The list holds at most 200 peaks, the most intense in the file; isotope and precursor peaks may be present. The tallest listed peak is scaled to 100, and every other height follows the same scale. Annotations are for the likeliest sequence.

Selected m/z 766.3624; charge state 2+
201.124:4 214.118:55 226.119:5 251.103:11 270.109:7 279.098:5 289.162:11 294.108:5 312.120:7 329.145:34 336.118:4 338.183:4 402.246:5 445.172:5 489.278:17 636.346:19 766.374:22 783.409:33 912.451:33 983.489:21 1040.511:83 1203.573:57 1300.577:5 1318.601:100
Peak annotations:
289.16: y2
402.25: y3
489.28: y4
636.35: y5
783.41: y6
912.45: y7
983.49: y8
1040.51: y9
1203.57: y10
1318.60: y11
214.12: b2
329.15: b3
1300.58: y11-H2O
312.12: b3-NH3
201.12: int SI
251.10: int DY-CO
279.10: int DY
336.12: int DYG
Sequences that fit: {"NVDYGAEFFSINR": 0.99}
Modified residues: none
Chemical formula: C69H98N18O22
Calculated monoisotopic mass: 1530.7103 Da
Bond coverage: 10 of 12
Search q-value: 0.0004
Precursor neutral mass: 1530.710 Da
Stretches of unproven order: N1-V2, N12-R13

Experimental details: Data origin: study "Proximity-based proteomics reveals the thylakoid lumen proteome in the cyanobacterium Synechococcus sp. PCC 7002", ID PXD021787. Organisms in this study: Synechococcus sp. and Picosynechococcus sp. PCC 7002. Sample details: strain: PCC 7002; material: cells; medium: A+ medium, 37 °C, continuous light; treatment: biotin-phenol 2.5 mM 30 min then H2O2 10 mM 1 min (APEX2 labelling); extract: streptavidin enrichment of biotinylated proteins, on-bead trypsin digest. The digesting enzyme was trypsin. Instrument of acquisition: Q Exactive HF-X. Processing: isotope clusters collapsed and converted to charge 1; other peaks left as measured.